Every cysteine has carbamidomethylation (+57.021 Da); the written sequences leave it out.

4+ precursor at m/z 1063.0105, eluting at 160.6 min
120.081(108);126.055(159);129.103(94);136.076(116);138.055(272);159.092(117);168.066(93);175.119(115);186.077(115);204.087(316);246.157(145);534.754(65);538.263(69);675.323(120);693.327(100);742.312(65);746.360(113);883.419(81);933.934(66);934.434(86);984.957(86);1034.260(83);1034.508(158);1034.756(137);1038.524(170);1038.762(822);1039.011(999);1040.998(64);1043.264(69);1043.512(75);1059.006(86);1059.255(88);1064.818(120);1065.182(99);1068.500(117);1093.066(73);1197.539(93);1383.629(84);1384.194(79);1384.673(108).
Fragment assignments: y1 = 175.119 | y2 = 246.157 | y4 = 538.263 | y5 = 675.323 | y6 = 746.360 | y7 = 883.419 | y9 = 1068.500 | y9^2+ = 534.754 | y10 = 1197.539 | y11 = 1383.629 | y16^2+ = 933.934 | y18^2+ = 1040.998 | b11^2+ = 742.312 | b11-98^2+ = 693.327 | imm. F = 120.081 | imm. Y = 136.076 | imm. W = 159.092 | y16^2+ isotope = 934.434
Peptide candidates:
  RS(ph)EEPDREFEKPIFTQVLTGPSELWEGQHAHYEAR (confidence 75%)
Precursor neutral mass: 4248.013 Da

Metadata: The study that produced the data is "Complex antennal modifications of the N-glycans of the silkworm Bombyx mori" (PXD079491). Taxon: Bombyx mori. The sample: extract: HILIC glycopeptide enrichment, trypsin in-solution digest. The digest was prepared with trypsin. The instrument was Q Exactive HF, and the fragmentation method was HCD.